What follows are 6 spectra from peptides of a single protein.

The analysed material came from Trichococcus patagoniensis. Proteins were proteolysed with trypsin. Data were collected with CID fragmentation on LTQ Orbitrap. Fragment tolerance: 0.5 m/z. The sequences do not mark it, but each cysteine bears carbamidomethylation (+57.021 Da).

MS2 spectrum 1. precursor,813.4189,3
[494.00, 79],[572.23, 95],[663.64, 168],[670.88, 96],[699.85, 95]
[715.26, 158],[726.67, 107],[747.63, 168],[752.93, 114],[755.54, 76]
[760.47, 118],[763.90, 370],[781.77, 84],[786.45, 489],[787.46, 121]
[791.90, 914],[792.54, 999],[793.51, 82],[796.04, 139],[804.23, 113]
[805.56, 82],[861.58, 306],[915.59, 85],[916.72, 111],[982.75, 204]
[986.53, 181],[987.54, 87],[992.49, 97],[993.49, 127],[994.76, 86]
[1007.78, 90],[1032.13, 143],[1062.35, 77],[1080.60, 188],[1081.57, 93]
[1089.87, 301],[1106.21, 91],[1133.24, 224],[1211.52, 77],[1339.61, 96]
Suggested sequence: M[+15.9949]IDVNKFESMQISLASPDKIR
How sure: near certain, 99%
Peak identities:
y9++: 494.00
b5-NH3: 572.23
b20+++: 755.54
y7: 786.45
y7 isotope: 787.46
y15++: 861.58
y16-H2O++: 916.72
y17++: 982.75
y9: 986.53
y9 isotope: 987.54
b8: 993.49
y18++: 1032.13
b9 or y19-H2O++: 1080.60
y19++: 1089.87
b10: 1211.52
b11: 1339.61

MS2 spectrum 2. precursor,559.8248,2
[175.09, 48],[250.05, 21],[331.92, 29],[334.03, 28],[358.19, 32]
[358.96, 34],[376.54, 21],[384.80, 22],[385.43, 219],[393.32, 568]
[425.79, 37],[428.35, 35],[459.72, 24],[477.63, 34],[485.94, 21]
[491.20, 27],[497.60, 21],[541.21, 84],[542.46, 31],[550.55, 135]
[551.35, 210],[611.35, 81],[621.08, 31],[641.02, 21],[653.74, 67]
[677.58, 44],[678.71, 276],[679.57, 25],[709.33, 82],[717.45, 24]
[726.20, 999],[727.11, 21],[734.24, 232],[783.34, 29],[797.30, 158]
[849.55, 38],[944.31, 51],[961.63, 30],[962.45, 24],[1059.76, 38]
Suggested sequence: RLDILDAFR
How sure: near certain, 99%
Peak identities:
y1: 175.09
b3: 385.43
y3: 393.32
y4-NH3: 491.20
parent-H2O++: 550.55
b5: 611.35
b6-NH3: 709.33
y6-NH3: 717.45
b6: 726.20
b6 isotope: 727.11
y6: 734.24
b7: 797.30
y7: 849.55

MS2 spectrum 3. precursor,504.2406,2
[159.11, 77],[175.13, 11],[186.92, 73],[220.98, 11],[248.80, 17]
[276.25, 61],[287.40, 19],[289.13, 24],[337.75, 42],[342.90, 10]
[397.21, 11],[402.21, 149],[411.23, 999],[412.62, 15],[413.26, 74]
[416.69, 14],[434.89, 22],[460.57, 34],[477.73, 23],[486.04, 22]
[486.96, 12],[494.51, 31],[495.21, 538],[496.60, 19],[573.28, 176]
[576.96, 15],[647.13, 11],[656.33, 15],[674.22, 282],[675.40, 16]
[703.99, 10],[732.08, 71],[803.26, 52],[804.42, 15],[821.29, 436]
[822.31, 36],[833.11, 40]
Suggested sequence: SVFTCHTR
How sure: near certain, 99%
Peak identities:
a2: 159.11
b2: 186.92
y2: 276.25
y5++: 337.75
y6-H2O++: 402.21
y6++: 411.23
y3: 413.26
y7++: 460.57
parent-H2O++: 495.21
y4: 573.28
y5: 674.22
y5 isotope: 675.40
b6: 732.08
y6-H2O: 803.26
y6-H2O isotope: 804.42
y6: 821.29
y6 isotope: 822.31
b7: 833.11

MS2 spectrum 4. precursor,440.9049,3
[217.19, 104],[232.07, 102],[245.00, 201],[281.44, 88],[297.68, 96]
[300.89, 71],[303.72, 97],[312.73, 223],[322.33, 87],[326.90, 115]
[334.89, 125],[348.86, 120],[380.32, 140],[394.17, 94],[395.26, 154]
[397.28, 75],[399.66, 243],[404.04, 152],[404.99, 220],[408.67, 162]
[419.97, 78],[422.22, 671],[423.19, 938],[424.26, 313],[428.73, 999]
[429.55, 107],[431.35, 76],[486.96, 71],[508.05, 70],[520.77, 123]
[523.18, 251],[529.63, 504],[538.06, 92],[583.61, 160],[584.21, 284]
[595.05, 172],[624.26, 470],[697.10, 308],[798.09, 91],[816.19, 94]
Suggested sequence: IMELPITSNFR
How sure: near certain, 99%
Peak identities:
b2: 245.00
y5-H2O++: 303.72
y5++: 312.73
b7++: 399.66
y7-H2O++: 408.67
y4: 523.18
b5: 584.21
y5: 624.26

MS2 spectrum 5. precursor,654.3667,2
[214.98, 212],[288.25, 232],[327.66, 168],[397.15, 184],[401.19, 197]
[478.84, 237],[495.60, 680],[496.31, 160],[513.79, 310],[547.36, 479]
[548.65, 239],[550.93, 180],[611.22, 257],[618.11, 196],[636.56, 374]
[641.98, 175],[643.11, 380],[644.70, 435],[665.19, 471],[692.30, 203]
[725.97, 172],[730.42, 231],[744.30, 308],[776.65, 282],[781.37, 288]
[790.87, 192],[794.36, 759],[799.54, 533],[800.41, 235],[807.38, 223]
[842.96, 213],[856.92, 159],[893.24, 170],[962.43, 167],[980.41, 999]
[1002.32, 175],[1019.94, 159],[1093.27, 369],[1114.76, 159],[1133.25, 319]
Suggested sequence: DVLSVETYLLR
How sure: near certain, 99%
Peak identities:
b2: 214.98
y2: 288.25
b4-H2O: 397.15
y3: 401.19
y9++: 547.36
b6: 643.11
y5: 665.19
b7: 744.30
y6: 794.36
y7: 893.24
y8-H2O: 962.43
y8: 980.41
b9-H2O: 1002.32
y9: 1093.27
b10: 1133.25

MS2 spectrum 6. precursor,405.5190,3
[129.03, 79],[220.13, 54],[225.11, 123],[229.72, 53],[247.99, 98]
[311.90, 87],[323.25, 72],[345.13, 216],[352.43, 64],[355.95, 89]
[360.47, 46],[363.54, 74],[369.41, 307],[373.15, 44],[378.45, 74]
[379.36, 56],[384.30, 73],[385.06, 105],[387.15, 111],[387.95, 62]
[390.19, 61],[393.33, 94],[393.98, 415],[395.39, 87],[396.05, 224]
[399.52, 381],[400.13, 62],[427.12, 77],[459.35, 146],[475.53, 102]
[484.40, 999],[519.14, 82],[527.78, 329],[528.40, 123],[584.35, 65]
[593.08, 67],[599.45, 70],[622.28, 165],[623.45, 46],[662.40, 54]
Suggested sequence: CSCGKYNGIR
How sure: near certain, 99%
Peak identities:
a2: 220.13
b2: 247.99
y5++: 311.90
y3: 345.13
parent-H2O+++: 399.52
y4: 459.35
y8++: 484.40
y9++: 527.78
b5: 593.08
y5: 622.28
y5 isotope: 623.45

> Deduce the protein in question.
DNA-directed RNA polymerase subunit beta' (rpoC, A0A2T5IJC0).

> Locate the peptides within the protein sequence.
MIDVNKFESMQISLASPDKIR (1-21), CSCGKYNGIR (60-69), RLDILDAFR (209-217), IMELPITSNFR (758-768), SVFTCHTR (888-895), DVLSVETYLLR (1040-1050).

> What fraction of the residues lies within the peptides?
They cover 6% of the protein, 70 of its 1214 residues.